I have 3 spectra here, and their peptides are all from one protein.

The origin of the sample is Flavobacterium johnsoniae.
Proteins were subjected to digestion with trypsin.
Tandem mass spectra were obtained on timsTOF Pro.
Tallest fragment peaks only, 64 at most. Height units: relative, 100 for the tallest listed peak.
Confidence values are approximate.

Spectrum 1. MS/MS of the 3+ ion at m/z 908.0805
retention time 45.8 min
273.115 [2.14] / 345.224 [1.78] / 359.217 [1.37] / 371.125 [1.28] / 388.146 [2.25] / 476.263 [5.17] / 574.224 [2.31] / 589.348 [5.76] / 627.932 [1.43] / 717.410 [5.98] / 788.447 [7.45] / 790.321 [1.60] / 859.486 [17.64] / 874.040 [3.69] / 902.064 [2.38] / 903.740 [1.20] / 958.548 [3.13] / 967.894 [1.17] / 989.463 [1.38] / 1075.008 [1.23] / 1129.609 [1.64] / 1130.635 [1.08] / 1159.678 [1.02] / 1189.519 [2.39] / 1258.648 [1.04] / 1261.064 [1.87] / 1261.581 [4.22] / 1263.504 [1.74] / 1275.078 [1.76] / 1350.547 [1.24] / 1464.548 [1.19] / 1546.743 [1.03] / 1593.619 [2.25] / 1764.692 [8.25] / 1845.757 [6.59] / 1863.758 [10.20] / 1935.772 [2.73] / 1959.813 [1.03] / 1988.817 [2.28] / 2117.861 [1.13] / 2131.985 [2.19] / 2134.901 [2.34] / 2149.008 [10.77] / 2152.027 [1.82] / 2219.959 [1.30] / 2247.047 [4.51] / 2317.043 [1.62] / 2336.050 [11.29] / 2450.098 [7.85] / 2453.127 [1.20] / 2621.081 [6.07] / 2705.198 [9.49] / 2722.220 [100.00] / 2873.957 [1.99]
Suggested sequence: SNADWGNFERGDDEGNVAAQLMGIR 0.99
Peak annotations:
273.115 [2.14] (b3) / 345.224 [1.78] (y3) / 359.217 [1.37] (?) / 371.125 [1.28] (b4-NH3) / 388.146 [2.25] (b4) / 476.263 [5.17] (y4) / 574.224 [2.31] (b5) / 589.348 [5.76] (y5) / 627.932 [1.43] (?) / 717.410 [5.98] (y6) / 788.447 [7.45] (y7) / 790.321 [1.60] (?) / 859.486 [17.64] (y8) / 874.040 [3.69] (?) / 902.064 [2.38] (parent-H2O³⁺) / 903.740 [1.20] (?) / 958.548 [3.13] (y9) / 967.894 [1.17] (b18²⁺) / 989.463 [1.38] (y18²⁺) / 1075.008 [1.23] (y20²⁺) / 1129.609 [1.64] (y11) / 1130.635 [1.08] (?) / 1159.678 [1.02] (?) / 1189.519 [2.39] (b22²⁺) / 1258.648 [1.04] (y12) / 1261.064 [1.87] (y23²⁺) / 1261.581 [4.22] (?) / 1263.504 [1.74] (?) / 1275.078 [1.76] (?) / 1350.547 [1.24] (?) / 1464.548 [1.19] (?) / 1546.743 [1.03] (?) / 1593.619 [2.25] (b14) / 1764.692 [8.25] (b16) / 1845.757 [6.59] (b17-H2O) / 1863.758 [10.20] (b17) / 1935.772 [2.73] (?) / 1959.813 [1.03] (?) / 1988.817 [2.28] (b19-NH3) / 2117.861 [1.13] (?) / 2131.985 [2.19] (y20-NH3) / 2134.901 [2.34] (?) / 2149.008 [10.77] (y20) / 2152.027 [1.82] (?) / 2219.959 [1.30] (?) / 2247.047 [4.51] (?) / 2317.043 [1.62] (y21-H2O) / 2336.050 [11.29] (?) / 2450.098 [7.85] (y22) / 2453.127 [1.20] (?) / 2621.081 [6.07] (?) / 2705.198 [9.49] (?) / 2722.220 [100.00] (parent) / 2873.957 [1.99] (?)

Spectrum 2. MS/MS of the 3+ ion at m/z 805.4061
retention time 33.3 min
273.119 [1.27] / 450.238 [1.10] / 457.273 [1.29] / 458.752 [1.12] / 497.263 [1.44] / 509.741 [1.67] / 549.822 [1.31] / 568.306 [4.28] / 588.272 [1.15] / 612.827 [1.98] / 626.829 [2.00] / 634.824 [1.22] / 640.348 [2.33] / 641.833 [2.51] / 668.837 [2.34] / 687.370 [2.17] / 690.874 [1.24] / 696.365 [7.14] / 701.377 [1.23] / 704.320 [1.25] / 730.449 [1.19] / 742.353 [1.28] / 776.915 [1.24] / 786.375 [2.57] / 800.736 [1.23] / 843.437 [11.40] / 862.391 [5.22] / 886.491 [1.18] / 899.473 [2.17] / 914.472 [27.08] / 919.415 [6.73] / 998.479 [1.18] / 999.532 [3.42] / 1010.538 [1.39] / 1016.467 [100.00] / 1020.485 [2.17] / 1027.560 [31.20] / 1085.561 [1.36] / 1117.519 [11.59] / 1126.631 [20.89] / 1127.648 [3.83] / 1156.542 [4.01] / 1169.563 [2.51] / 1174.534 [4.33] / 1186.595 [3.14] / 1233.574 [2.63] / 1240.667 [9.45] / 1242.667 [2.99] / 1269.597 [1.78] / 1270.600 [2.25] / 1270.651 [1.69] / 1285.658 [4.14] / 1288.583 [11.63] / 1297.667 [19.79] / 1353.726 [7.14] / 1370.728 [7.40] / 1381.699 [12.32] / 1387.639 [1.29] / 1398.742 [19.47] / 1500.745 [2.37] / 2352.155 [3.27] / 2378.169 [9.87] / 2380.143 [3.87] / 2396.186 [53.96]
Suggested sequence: KPEAAAQFALVNGTPGGTSSYGYK 0.99
Peak annotations:
273.119 [1.27] (internal NGT) / 450.238 [1.10] (?) / 457.273 [1.29] (?) / 458.752 [1.12] (?) / 497.263 [1.44] (b5) / 509.741 [1.67] (?) / 549.822 [1.31] (?) / 568.306 [4.28] (b6) / 588.272 [1.15] (?) / 612.827 [1.98] (?) / 626.829 [2.00] (?) / 634.824 [1.22] (?) / 640.348 [2.33] (b13-H2O²⁺) / 641.833 [2.51] (?) / 668.837 [2.34] (?) / 687.370 [2.17] (?) / 690.874 [1.24] (b14-H2O²⁺) / 696.365 [7.14] (b7) / 701.377 [1.23] (?) / 704.320 [1.25] (y6) / 730.449 [1.19] (?) / 742.353 [1.28] (y15-NH3²⁺) / 776.915 [1.24] (b16²⁺) / 786.375 [2.57] (y16²⁺) / 800.736 [1.23] (?) / 843.437 [11.40] (b8) / 862.391 [5.22] (y8) / 886.491 [1.18] (?) / 899.473 [2.17] (b19²⁺) / 914.472 [27.08] (b9) / 919.415 [6.73] (y9) / 998.479 [1.18] (?) / 999.532 [3.42] (?) / 1010.538 [1.39] (b10-NH3) / 1016.467 [100.00] (y10) / 1020.485 [2.17] (?) / 1027.560 [31.20] (b10) / 1085.561 [1.36] (?) / 1117.519 [11.59] (y11) / 1126.631 [20.89] (b11) / 1127.648 [3.83] (?) / 1156.542 [4.01] (y12-H2O) / 1169.563 [2.51] (?) / 1174.534 [4.33] (y12) / 1186.595 [3.14] (?) / 1233.574 [2.63] (?) / 1240.667 [9.45] (b12) / 1242.667 [2.99] (?) / 1269.597 [1.78] (?) / 1270.600 [2.25] (?) / 1270.651 [1.69] (?) / 1285.658 [4.14] (?) / 1288.583 [11.63] (y13) / 1297.667 [19.79] (b13) / 1353.726 [7.14] (?) / 1370.728 [7.40] (?) / 1381.699 [12.32] (b14-NH3) / 1387.639 [1.29] (y14) / 1398.742 [19.47] (b14) / 1500.745 [2.37] (y15) / 2352.155 [3.27] (?) / 2378.169 [9.87] (?) / 2380.143 [3.87] (?) / 2396.186 [53.96] (?)

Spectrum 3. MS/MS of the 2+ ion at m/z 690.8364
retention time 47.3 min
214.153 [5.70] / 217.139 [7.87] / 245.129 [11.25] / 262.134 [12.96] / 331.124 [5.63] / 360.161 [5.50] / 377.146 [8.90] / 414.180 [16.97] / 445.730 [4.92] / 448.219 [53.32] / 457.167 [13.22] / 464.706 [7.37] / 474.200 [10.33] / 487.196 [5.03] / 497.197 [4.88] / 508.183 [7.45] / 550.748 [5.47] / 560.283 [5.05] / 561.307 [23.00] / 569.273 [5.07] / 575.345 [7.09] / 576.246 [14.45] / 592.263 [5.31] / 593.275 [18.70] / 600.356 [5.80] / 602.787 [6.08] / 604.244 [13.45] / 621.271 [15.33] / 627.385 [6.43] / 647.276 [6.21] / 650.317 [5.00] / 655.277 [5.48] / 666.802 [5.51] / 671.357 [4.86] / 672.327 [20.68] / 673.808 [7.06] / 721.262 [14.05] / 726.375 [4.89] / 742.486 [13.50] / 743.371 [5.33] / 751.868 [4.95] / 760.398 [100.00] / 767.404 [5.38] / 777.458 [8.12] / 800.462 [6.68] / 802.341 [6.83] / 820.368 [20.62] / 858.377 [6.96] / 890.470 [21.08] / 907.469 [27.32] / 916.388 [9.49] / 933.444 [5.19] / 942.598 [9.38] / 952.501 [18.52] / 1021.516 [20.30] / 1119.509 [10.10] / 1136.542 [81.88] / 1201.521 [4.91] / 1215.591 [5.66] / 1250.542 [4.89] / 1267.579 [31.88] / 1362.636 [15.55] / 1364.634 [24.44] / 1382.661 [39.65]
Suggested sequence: LMDNFAQLWDK 0.99
Peak annotations:
214.153 [5.70] (?) / 217.139 [7.87] (a2) / 245.129 [11.25] (b2) / 262.134 [12.96] (?) / 331.124 [5.63] (?) / 360.161 [5.50] (b3) / 377.146 [8.90] (internal DNF) / 414.180 [16.97] (?) / 445.730 [4.92] (y7-NH3²⁺) / 448.219 [53.32] (y3) / 457.167 [13.22] (b4-NH3) / 464.706 [7.37] (?) / 474.200 [10.33] (b4) / 487.196 [5.03] (?) / 497.197 [4.88] (?) / 508.183 [7.45] (internal MDNF) / 550.748 [5.47] (?) / 560.283 [5.05] (?) / 561.307 [23.00] (y4) / 569.273 [5.07] (?) / 575.345 [7.09] (?) / 576.246 [14.45] (?) / 592.263 [5.31] (?) / 593.275 [18.70] (a5) / 600.356 [5.80] (?) / 602.787 [6.08] (?) / 604.244 [13.45] (b5-NH3) / 621.271 [15.33] (b5) / 627.385 [6.43] (?) / 647.276 [6.21] (?) / 650.317 [5.00] (?) / 655.277 [5.48] (?) / 666.802 [5.51] (?) / 671.357 [4.86] (y5-H2O) / 672.327 [20.68] (y5-NH3) / 673.808 [7.06] (?) / 721.262 [14.05] (?) / 726.375 [4.89] (?) / 742.486 [13.50] (?) / 743.371 [5.33] (y6-NH3) / 751.868 [4.95] (?) / 760.398 [100.00] (y6) / 767.404 [5.38] (?) / 777.458 [8.12] (?) / 800.462 [6.68] (?) / 802.341 [6.83] (b7-H2O) / 820.368 [20.62] (b7) / 858.377 [6.96] (?) / 890.470 [21.08] (?) / 907.469 [27.32] (y7) / 916.388 [9.49] (?) / 933.444 [5.19] (b8) / 942.598 [9.38] (?) / 952.501 [18.52] (?) / 1021.516 [20.30] (y8) / 1119.509 [10.10] (b9) / 1136.542 [81.88] (y9) / 1201.521 [4.91] (?) / 1215.591 [5.66] (?) / 1250.542 [4.89] (y10-NH3) / 1267.579 [31.88] (y10) / 1362.636 [15.55] (?) / 1364.634 [24.44] (?) / 1382.661 [39.65] (?)

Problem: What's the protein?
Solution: Starch-binding associating with outer membrane (SAMN05444388_101373, A0A1M5GES7).

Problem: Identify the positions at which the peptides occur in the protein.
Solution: KPEAAAQFALVNGTPGGTSSYGYK (233-256), LMDNFAQLWDK (257-267), SNADWGNFERGDDEGNVAAQLMGIR (285-309).

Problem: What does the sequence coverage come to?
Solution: 60 of 511 residues; coverage 12%.